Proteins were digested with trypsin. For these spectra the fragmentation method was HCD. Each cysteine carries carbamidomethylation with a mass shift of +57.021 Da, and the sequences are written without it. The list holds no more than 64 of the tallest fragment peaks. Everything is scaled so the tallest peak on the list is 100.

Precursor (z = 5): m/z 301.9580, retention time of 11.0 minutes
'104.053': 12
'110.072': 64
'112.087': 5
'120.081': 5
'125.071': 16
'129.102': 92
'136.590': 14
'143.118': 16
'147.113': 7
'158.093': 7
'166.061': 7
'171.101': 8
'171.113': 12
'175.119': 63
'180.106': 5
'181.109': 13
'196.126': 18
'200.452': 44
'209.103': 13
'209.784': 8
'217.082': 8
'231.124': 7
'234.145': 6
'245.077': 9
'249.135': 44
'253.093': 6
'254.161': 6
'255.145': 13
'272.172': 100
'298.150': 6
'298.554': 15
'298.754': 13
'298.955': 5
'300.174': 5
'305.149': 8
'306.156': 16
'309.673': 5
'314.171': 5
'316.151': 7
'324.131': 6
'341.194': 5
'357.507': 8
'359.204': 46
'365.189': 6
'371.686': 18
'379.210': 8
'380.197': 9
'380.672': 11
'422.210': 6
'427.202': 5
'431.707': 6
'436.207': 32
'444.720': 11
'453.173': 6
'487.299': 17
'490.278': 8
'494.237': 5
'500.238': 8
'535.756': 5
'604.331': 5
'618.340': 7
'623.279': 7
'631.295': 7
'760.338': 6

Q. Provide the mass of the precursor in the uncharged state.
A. Neutral mass = 5 × (m/z − 1.00728) = 1504.754 Da.

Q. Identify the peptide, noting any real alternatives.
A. KHGLAHDEMKSPR [high, 99%]

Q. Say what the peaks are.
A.
mz,ion
104.053,immonium M
110.072,immonium H
112.087,immonium R-NH3
125.071,b2-NH3++
136.590,y2++
143.118,int(GL-CO)
158.093,y1-NH3
171.101,y3-H2O++
171.113,int(GL)
175.119,y1
180.106,y3++
181.109,int(AH-CO)
209.103,int(AH)
217.082,int(DE-CO)
245.077,int(DE)
249.135,b2-NH3
253.093,int(HD)
254.161,y2-H2O
255.145,y2-NH3
272.172,y2
298.554,precursor-NH3^5
298.754,precursor-NH3^5 M+1
298.955,precursor-NH3^5 M+2
306.156,b3-NH3
309.673,y5++
314.171,b6-NH3++
324.131,int(AHD)
341.194,y3-H2O
357.507,y9+++
359.204,y3
365.189,y6-H2O++
371.686,b7-NH3++
379.210,int(HGLA)
380.197,b7++
431.707,y7++
436.207,b8-NH3++
444.720,b8++
453.173,int(AHDE)
487.299,y4
490.278,b5-NH3
500.238,y8++
535.756,y9++
618.340,y5

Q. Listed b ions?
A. b7 and b8.

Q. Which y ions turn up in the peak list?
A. y1, y2, y3, y4, y5, y7, y8 and y9.

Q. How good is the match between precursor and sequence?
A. A theoretical m/z of 301.9587 puts the error at -2.2 ppm.